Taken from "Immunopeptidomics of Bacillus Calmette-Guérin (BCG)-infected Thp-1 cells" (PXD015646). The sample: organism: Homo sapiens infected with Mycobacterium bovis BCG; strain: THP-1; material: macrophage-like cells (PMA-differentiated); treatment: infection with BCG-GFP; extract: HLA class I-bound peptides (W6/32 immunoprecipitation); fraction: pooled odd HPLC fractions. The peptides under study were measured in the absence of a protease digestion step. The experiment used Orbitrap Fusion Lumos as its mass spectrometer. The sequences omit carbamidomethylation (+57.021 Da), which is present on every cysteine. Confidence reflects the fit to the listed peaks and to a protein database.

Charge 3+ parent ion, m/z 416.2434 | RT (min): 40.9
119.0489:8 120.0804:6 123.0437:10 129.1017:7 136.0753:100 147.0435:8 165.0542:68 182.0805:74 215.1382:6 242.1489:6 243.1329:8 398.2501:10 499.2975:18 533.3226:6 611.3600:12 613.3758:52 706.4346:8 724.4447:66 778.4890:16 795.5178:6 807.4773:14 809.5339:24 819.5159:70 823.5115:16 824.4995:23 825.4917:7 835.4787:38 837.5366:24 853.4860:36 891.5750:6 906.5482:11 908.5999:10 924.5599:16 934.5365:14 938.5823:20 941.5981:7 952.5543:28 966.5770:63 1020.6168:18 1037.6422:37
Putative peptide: LVQNRLIDIY (confidence 99%)
PTMs: none
Chemical formula: C57H95N15O16
Bonds covered: 4 of 9
Stretches of unproven order: L1-R5, I7-D8
Peak annotations:
  136.0753 imm(Y)
  182.0805 y1
  819.5159 b7-H2O
  724.4447 b6
  952.5543 b8
  924.5599 a8
  934.5365 b8-H2O
  611.3600 b5
  706.4346 b6-H2O
  533.3226 b9++